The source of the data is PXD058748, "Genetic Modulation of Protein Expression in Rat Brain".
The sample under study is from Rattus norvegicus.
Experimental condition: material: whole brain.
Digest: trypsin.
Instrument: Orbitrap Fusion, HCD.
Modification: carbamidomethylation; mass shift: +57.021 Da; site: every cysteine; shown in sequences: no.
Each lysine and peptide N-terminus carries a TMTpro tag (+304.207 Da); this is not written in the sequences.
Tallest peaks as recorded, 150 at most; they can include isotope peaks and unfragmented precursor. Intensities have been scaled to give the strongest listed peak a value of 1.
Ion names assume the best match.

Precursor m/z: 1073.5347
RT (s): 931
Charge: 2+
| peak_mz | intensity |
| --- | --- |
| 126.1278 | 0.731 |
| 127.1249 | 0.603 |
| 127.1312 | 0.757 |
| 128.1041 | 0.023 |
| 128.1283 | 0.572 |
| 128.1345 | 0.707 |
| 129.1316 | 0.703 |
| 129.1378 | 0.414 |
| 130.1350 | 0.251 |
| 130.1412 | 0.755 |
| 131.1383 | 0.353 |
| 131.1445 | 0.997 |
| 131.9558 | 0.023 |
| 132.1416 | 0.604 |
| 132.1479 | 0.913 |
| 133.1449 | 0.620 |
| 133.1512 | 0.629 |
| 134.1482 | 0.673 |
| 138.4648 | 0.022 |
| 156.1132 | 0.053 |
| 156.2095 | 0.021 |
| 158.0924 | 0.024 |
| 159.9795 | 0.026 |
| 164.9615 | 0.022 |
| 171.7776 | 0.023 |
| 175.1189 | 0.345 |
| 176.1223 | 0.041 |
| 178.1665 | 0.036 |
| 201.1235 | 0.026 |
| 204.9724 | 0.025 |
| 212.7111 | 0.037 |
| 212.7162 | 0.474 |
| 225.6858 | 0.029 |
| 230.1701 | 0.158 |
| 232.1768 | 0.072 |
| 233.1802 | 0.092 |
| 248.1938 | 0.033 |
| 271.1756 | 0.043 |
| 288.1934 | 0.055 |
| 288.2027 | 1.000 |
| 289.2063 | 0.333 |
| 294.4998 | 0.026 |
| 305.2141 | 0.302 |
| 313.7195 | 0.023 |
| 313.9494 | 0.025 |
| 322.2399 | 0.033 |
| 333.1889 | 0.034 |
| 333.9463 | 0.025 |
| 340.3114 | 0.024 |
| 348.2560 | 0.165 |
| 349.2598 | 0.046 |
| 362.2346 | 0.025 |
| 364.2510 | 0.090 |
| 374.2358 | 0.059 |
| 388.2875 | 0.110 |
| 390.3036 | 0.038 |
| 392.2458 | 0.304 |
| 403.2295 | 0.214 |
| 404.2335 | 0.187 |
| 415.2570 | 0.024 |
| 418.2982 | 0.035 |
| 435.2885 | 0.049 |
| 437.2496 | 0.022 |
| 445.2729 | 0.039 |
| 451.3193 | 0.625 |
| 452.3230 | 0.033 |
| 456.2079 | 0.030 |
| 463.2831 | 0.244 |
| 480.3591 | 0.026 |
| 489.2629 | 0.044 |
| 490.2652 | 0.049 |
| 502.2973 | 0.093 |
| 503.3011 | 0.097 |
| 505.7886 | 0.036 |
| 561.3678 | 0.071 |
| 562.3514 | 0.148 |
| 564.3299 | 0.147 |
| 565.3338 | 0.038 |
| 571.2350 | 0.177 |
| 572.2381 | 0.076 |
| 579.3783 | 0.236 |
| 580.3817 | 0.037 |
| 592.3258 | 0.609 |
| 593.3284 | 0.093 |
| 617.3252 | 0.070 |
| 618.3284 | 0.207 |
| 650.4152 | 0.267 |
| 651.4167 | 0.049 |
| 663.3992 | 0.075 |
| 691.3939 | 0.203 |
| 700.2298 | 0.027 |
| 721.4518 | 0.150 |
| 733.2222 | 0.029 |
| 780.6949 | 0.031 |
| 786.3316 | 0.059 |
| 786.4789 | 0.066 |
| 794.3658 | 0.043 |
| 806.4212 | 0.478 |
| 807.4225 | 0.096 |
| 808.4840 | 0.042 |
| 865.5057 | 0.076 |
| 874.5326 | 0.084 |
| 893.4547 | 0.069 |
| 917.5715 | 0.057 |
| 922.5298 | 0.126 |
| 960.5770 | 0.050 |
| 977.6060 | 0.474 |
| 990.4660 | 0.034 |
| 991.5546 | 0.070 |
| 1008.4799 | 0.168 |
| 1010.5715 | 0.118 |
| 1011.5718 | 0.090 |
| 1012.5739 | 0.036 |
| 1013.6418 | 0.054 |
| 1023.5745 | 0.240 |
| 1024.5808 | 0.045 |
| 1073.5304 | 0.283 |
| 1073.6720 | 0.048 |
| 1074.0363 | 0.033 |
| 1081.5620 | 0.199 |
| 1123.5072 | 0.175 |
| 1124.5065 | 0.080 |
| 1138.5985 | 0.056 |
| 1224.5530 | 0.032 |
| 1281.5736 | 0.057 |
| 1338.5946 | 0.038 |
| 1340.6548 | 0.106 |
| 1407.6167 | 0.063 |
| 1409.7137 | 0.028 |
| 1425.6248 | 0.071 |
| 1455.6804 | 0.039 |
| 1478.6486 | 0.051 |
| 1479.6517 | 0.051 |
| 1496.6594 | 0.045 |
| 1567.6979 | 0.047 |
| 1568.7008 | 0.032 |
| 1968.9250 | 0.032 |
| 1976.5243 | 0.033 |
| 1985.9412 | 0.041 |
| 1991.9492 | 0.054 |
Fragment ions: y1 +K 451.3193 | y2 +Q 579.3783 | y3 +A 650.4152 | y4 +A 721.4518 | y5 +S 808.4840 | y6 +G 865.5057 | y7 +G 922.5298 | y8 +T 1023.5745 | y9 +D 1138.5985 | y11 +SD 1340.6548 | y12 +D 1455.6804 | b1 +S 392.2458 | b2 +A 463.2831 | b3 +E 592.3258 | b4 +V 691.3939 | b5 +D 806.4212 | b6 +S 893.4547 | b7 +D 1008.4799 | b8 +D 1123.5072 | b9 +T 1224.5530 | b10 +G 1281.5736 | b11 +G 1338.5946 | b12 +S 1425.6248 | b13 +A 1496.6594 | b14 +A 1567.6979 | y2-H2O 561.3678 | y2-NH3 562.3514 | b2-H2O 445.2729 | b7-H2O 990.4660 | b12-H2O 1407.6167 | b13-H2O 1478.6486 | a1 364.2510 | a2 435.2885 | a3 564.3299 | a4 663.3992 | tag ion 305.2141 | reporter 126.1278 | reporter 127.1249 | reporter 127.1312 | reporter 128.1283 | reporter 128.1345 | reporter 129.1316 | reporter 129.1378 | reporter 130.1350 | reporter 130.1412 | reporter 131.1383 | reporter 131.1445 | reporter 132.1416 | reporter 132.1479 | reporter 133.1449 | reporter 133.1512 | reporter 134.1482 | y1 13C 452.3230 | a3 13C 565.3338 | y2 13C 580.3817 | b3 13C 593.3284 | y3 13C 651.4167 | b5 13C 807.4225 | y8 13C 1024.5808 | b8 13C 1124.5065 | b13-H2O 13C 1479.6517 | b14 13C 1568.7008
Best hit: SAEVDSDDTGGSAAQK 0.90
Calculated mass: 2145.0683 Da
Intensity explained: 70%
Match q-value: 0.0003
Protein match: Kinesin-1 heavy chain (Kif5b, Q2PQA9)
Protein's organism: Rattus norvegicus